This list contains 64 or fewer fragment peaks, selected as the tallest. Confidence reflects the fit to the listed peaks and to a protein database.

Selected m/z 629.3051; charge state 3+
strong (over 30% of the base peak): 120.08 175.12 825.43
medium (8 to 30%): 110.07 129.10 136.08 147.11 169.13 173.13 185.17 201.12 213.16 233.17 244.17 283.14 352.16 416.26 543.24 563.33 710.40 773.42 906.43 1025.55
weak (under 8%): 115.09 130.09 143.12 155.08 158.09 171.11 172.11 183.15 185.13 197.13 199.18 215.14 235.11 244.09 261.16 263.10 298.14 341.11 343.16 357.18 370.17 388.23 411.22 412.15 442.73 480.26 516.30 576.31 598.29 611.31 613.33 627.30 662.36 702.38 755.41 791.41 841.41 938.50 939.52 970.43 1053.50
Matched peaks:
| m/z | ion |
|---|---|
| 175.12 | y1 |
| 480.26 | y4 |
| 627.30 | y5 |
| 970.43 | y8 |
| 244.09 | b2 |
| 543.24 | b5 |
| 158.09 | y1-17 |
| 662.36 | y6-64 |
| 791.41 | y7-64 |
| 906.43 | y8-64 |
| 1053.50 | y9-64 |
| 341.11 | b3-18 |
| 412.15 | b4-18 |
| 120.08 | immonium F |
Shortlist:
* ENDALLIFDEVM[+15.9949]TGFR, 90%
Elemental formula: C83H128N20O28S
Theoretical neutral mass: 1884.8928 Da
Precursor error: +0.4 ppm
Bond coverage: 6 of 15
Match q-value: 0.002
Neutral mass: 1884.893 Da
Probably co-isolated: IVDTFPGQSIDFFGALR/3 at m/z 628.33, with b2 213.16, y4 416.26, y5 563.33, b5 576.31, y6 710.40, y7 825.43, y9 1025.55

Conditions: Proteolysis was carried out with trypsin. Fragmentation | HCD.